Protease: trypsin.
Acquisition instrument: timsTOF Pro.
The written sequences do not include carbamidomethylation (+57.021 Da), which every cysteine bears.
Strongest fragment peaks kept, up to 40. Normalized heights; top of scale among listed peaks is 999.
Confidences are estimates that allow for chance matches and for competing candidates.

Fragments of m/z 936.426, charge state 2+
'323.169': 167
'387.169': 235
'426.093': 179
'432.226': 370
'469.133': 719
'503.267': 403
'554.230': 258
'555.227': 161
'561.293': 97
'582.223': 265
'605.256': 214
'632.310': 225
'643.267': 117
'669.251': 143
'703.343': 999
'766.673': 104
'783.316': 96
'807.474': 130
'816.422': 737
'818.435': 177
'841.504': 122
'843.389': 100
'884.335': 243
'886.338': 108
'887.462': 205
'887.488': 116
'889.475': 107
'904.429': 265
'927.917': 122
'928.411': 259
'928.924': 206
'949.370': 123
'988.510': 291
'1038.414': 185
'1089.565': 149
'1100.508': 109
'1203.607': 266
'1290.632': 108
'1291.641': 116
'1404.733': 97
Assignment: HRDM[+15.9949]NEKELEAQEAR (tentative)
Measured neutral mass: 1870.837 Da
Annotation: 703.343 y(6), 816.422 y(7), 503.267 y(4), 928.411 parent-NH3++ M+1, 927.917 parent-NH3++